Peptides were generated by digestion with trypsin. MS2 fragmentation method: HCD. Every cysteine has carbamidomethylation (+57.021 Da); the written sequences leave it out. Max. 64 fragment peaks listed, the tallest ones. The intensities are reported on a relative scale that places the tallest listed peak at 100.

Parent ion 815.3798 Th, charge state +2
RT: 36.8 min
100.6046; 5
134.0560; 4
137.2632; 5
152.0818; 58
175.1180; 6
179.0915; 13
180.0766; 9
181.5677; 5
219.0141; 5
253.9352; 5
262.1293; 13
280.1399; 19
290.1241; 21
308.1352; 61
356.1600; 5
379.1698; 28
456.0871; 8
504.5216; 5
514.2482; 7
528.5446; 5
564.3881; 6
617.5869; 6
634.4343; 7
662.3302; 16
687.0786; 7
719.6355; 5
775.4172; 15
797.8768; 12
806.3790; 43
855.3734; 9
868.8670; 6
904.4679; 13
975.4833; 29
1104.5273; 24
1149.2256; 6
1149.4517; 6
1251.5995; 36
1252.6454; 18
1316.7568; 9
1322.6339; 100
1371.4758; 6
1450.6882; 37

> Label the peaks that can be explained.
a_1 (152.08), y_1 (175.12), b_1 (180.08), a_2 (280.14), b_2-H2O (290.12), b_2 (308.14), b_3 (379.17), y_6 (662.33), y_7 (775.42), p-H2O 2+ (806.38), b_7 (855.37), y_9 (975.48), y_10 (1104.53), y_11 (1251.60), y_12 (1322.63), y_13 (1450.69)

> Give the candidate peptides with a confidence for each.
{"(ac)-HQAFEAELSANQSR": 0.90}

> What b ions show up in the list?
b1, b2, b3 and b7.